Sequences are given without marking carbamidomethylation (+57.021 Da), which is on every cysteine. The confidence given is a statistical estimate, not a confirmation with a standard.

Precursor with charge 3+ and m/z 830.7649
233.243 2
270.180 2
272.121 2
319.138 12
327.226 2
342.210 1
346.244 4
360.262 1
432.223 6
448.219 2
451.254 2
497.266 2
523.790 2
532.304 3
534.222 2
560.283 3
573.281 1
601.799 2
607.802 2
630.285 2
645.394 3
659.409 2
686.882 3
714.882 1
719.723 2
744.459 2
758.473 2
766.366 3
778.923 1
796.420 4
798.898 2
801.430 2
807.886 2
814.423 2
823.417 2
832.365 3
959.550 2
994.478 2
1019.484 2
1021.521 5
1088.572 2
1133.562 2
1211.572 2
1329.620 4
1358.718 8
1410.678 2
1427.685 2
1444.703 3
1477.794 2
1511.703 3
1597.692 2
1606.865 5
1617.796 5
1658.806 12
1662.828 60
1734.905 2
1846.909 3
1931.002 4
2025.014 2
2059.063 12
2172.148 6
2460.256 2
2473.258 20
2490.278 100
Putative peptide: NGFIQSLKDD[+14.0157]PSQSTNVLGEAKK
Certainty: very weak, 15%
Runners-up: NGFIQSLKD[+14.0157]DPSQSTNVLGEAKK - very weak, 15%; NGFIQSLK[+14.0157]DDPSQSTNVLGEAKK - very weak, 10%
Precursor neutral mass: 2489.273 Da
Ions assigned (first sequence): 270.180 is int(VLG), 319.138 is b3, 346.244 is y3, 432.223 is b4, 523.790 is y10^2+, 532.304 is y5, 560.283 is b5, 630.285 is b6-NH3, 645.394 is y6, 744.459 is y7, 766.366 is b14^2+, 807.886 is b15-H2O^2+, 959.550 is y9, 1021.521 is y19-NH3^2+, 1358.718 is y13, 1427.685 is b13-NH3, 1444.703 is b13, 1931.002 is y18, 2059.063 is y19, 2172.148 is y20, 2490.278 is precursor

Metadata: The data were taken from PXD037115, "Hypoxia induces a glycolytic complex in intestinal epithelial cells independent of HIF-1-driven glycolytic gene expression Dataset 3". The sample analysed here came from Homo sapiens. Sample conditions: strain: Caco-2; material: cells. Proteins were subjected to digestion with trypsin. MS/MS acquired on Q Exactive. The software merged each recognised isotope cluster into one peak at charge 1.